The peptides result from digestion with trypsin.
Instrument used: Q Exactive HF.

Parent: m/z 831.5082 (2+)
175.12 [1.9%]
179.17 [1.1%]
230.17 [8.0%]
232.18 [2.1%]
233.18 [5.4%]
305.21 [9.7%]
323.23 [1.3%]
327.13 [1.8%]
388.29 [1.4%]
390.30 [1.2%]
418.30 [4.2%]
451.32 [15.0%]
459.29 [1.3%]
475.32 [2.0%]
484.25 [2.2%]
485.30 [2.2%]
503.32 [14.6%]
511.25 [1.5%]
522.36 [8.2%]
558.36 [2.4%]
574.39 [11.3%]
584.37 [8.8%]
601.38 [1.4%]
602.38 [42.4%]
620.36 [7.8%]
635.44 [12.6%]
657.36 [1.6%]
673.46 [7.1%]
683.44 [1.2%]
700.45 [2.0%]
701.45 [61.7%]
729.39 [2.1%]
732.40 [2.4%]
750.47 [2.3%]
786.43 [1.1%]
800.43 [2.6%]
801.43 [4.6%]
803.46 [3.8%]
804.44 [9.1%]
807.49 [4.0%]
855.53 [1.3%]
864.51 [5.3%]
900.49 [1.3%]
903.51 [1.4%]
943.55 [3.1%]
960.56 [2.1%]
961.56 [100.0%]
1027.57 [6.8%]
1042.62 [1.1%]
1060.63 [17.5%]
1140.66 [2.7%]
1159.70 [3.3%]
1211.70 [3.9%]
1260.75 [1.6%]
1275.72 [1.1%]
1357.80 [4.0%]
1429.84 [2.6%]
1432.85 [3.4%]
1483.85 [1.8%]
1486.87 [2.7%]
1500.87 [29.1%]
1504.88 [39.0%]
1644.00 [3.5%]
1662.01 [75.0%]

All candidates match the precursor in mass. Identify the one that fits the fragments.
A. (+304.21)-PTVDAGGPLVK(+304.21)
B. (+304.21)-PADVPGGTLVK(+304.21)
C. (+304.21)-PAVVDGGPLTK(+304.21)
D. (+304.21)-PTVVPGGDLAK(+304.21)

Result: D, (+304.21)-PTVVPGGDLAK(+304.21). Tally of matched b and y ions: 7 for A, 3 for B, 4 for C and 17 for D.

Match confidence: confident
Ions assigned: {"451.32": "y1", "522.36": "y2", "635.44": "y3", "750.47": "y4", "807.49": "y5", "864.51": "y6", "961.56": "y7", "1060.63": "y8", "1159.70": "y9", "1260.75": "y10", "503.32": "b2", "602.38": "b3", "701.45": "b4", "855.53": "b6", "1027.57": "b8", "1140.66": "b9", "1211.70": "b10", "943.55": "y7-H2O", "1042.62": "y8-H2O", "485.30": "b2-H2O", "584.37": "b3-H2O", "683.44": "b4-H2O", "475.32": "a2", "574.39": "a3", "673.46": "a4", "1662.01": "precursor", "327.13": "internal PGGD", "511.25": "internal PGGDLA", "305.21": "tag ion"}